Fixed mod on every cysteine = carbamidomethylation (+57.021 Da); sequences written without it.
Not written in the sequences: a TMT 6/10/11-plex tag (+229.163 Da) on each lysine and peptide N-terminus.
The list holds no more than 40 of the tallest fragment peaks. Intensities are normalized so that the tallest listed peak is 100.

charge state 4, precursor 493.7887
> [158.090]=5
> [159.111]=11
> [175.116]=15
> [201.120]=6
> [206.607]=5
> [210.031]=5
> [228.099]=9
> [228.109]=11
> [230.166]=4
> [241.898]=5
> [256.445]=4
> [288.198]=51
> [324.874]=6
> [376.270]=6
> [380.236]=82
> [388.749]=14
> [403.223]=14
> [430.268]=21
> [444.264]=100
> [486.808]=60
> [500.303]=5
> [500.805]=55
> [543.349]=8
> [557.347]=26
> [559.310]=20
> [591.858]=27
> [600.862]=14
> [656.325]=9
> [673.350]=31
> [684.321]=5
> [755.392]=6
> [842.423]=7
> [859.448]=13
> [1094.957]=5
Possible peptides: {"KGDQILSVNGVDLR": 0.99}
Modified residues: only the fixed ones; Precursor mass error: -13.3 ppm; Matched intensity: 73%; Cleavages seen: 10 of 13; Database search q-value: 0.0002; Protein match: Disks large homolog 4 (Dlg4, Q62108); Taxon: Mus musculus; Order not fixed by the main ion series: K1-D3, G10-V11
Assigned peaks: 444.26 b4^2+, 380.24 b3^2+, 500.81 b5^2+, 288.20 y2, 673.35 y6, 591.86 b7-18^2+, 557.35 b6^2+, 559.31 y5, 175.12 y1, 600.86 b7^2+, 403.22 y3, 859.45 y8, 656.33 y6-17, 842.42 y8-17, 755.39 y7-17, 201.12 int LS, 158.09 y1-17, 230.17 tag ion

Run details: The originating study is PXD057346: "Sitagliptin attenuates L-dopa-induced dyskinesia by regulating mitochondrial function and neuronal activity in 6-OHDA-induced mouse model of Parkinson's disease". The material is from Mus musculus. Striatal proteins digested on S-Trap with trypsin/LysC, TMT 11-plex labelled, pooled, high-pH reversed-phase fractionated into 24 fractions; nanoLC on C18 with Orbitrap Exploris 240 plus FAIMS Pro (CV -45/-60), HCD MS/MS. Experimental condition: run type: fraction series; material: striatum; mixed conditions: vehicle + L-dopa and sitagliptin + L-dopa; fraction: fraction 07. Proteins were cut into peptides with trypsin. Mass spectrometer Orbitrap Exploris 240, fragmentation HCD.